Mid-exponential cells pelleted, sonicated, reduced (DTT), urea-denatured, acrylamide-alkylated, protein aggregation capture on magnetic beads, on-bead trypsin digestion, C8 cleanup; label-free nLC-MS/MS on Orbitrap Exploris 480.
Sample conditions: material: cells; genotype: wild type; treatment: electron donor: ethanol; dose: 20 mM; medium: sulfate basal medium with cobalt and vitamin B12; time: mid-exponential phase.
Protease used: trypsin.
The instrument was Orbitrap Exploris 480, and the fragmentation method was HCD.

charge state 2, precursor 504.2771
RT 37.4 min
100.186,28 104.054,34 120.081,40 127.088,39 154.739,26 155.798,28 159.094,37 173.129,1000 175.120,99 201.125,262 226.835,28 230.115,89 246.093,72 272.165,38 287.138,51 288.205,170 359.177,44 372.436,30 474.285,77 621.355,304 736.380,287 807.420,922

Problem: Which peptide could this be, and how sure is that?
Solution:
1. SLADFWIR, 0.90

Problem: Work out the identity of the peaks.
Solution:
120.08 → imm. F
159.09 → imm. W
173.13 → a2+
175.12 → y1+
201.13 → b2+
272.17 → b3+
288.21 → y2+
474.29 → y3+
621.36 → y4+
736.38 → y5+
807.42 → y6+

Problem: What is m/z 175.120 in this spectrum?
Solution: The peak at m/z 175.120 belongs to y1+, i.e. the last residue (R), charge 1+.

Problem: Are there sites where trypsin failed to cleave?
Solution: None.